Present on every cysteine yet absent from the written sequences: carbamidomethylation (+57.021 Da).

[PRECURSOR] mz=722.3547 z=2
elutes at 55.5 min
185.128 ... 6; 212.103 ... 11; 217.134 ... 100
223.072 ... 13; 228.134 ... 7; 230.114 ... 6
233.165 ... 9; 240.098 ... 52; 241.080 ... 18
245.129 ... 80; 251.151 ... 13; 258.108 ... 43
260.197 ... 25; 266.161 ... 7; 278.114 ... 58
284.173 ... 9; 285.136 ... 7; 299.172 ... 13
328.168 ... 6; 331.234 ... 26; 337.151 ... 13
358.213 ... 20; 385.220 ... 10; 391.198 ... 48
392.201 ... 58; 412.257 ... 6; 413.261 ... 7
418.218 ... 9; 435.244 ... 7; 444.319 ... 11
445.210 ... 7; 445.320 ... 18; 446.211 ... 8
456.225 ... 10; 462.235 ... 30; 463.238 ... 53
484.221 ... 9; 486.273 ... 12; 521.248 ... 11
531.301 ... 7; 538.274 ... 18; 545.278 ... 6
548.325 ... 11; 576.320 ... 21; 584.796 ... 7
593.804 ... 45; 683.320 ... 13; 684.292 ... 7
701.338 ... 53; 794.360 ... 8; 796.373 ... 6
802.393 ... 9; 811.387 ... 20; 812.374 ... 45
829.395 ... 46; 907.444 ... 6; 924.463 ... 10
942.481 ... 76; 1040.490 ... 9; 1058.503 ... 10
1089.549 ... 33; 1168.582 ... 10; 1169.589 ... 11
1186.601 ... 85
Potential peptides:
- EQPFLQYH[Oxidation]THK [high, 90%]
Modifications: oxidation on H8 | Elemental formula: C66H94N18O19 | Precursor neutral mass: 1442.695 Da | Order not shown by the fragments: E1-Q2, H10-K11
Matched peaks: int(PF-CO) (217.134), a2 (230.114), b2-H2O (240.098), b2-NH3 (241.080), int(PF) (245.129), b2 (258.108), y2-H2O (266.161), y2 (284.173), b3-H2O (337.151), int(PFL) (358.213), y3 (385.220), b4-H2O (484.221), int(QPFL) (486.273), y4-NH3 (521.248), y4 (538.274), y8^2 (545.278), y9-H2O^2 (584.796), y9^2 (593.804), y5-H2O (683.320), y5 (701.338), int(PFLQYH[Oxidation]) (802.393), y6-H2O (811.387), y6-NH3 (812.374), y6 (829.395), y7-H2O (924.463), y7 (942.481), y8 (1089.549), y9-H2O (1168.582), y9-H2O+i (1169.589), y9 (1186.601)

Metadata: organism=Bombyx mori. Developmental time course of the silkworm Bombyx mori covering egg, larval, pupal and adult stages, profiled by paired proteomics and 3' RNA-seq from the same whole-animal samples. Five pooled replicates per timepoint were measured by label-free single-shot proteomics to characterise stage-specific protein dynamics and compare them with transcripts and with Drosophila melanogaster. Conditions of this sample: material: whole animal; time: egg, freshly laid (white); stage: egg. Digestion of the proteins employed trypsin. Mass spectrometer: Orbitrap Exploris 480. Fragmentation method: HCD.